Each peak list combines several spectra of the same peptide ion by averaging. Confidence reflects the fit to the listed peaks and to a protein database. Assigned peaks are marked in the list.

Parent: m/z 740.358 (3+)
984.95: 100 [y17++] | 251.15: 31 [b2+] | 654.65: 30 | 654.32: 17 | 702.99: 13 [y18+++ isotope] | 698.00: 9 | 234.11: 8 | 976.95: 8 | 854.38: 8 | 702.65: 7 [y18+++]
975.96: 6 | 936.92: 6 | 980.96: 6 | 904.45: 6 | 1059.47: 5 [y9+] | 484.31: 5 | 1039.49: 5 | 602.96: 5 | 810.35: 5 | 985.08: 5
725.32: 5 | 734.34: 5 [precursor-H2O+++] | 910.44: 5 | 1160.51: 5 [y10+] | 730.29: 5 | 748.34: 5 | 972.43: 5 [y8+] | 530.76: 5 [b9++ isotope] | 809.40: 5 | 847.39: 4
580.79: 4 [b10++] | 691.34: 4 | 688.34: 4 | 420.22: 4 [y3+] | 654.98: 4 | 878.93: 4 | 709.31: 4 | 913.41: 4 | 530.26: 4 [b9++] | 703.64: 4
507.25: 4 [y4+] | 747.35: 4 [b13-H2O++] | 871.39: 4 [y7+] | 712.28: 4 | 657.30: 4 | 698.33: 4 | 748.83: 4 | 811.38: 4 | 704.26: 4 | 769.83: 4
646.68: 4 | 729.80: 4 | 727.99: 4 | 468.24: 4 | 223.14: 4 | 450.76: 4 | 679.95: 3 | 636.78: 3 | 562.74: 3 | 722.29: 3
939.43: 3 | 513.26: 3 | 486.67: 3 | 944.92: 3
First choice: IHPLTSIHC[+57.0215]TSTYNSSLC[+57.0215]K (prob. 90%)
Mods: carbamidomethylation on C9 and carbamidomethylation on C18
Chemical formula: C94H151N27O31S2
Share of listed intensity explained: 43%
Backbone bonds with an ion: 8 of 18
Order taken from the database: P3-C9, Y13-S15, L17-K19

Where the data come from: Organism(s): Zea mays. Method used for fragmentation: CID.